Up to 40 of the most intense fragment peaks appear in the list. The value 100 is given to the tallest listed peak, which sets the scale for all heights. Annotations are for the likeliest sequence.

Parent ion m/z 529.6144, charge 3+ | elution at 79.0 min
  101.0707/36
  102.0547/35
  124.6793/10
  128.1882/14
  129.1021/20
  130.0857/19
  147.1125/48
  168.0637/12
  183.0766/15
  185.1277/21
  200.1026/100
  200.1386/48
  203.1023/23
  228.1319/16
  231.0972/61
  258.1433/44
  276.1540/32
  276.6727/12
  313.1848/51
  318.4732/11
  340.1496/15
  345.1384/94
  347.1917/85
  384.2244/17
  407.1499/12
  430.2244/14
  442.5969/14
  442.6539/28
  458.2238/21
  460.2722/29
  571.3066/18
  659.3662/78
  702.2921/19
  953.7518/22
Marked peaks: 147.11 (y(1) +K), 276.15 (y(2) +E), 347.19 (y(3) +A), 460.27 (y(4) +I), 659.37 (y(6) +AQ), 231.10 (b(2) +TE), 345.14 (b(3) +N), 458.22 (b(4) +I), 702.29 (b(6) +ED), 129.10 (y(1)-H2O), 130.09 (y(1)-NH3), 258.14 (y(2)-H2O), 571.31 (y(5)-NH3), 203.10 (a(2)), 185.13 (int(LA)), 200.10 (int(AQ)), 200.14 (int(NI-CO)), 228.13 (int(NI)), 313.18 (int(LAQ)), 384.22 (int(AQIA)), 101.07 (immonium Q), 102.05 (immonium E)
Interpretation: TENIEDLLAQIAEK, 99%
Modified residues: none
Calculated mass: 1585.8199 Da
Mass error: +0.9 ppm
Matched intensity: 84%
Protein: tyrosine ammonia-lyase (HMPREF9195_00718, A0AA87TFD7)
Position in protein: 466-479
Precursor neutral mass: 1585.821 Da

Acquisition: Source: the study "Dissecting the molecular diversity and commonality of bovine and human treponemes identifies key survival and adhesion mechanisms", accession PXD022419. The sample: material: cell pellet. The protease here was trypsin. Which instrument? Q Exactive.